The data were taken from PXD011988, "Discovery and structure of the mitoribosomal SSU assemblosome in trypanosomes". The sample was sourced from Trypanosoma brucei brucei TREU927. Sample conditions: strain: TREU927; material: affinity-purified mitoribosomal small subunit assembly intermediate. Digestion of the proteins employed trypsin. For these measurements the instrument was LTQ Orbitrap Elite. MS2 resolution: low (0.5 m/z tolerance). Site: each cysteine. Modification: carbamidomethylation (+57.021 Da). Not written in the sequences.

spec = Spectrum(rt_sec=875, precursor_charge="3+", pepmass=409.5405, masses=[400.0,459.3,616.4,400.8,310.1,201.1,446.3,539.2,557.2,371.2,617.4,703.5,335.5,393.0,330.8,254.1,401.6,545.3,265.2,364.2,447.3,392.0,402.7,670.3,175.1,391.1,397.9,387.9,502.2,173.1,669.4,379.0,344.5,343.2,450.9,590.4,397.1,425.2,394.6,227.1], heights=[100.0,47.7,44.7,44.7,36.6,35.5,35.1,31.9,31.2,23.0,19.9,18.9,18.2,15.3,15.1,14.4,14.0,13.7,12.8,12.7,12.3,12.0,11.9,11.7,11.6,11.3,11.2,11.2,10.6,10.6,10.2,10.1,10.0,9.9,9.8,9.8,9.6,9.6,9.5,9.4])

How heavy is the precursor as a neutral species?
1225.600 Da; that is (m/z − 1.00728) times 3.

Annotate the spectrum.
310.1: y2, 425.2: y3, 459.3: b8^2+, 539.2: y4, 557.2: y9^2+ or b5, 670.3: y5

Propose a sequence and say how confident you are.
IKDISMNDYK
Confidence: 99%

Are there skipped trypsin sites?
The chain stayed uncut after K2, which makes 1.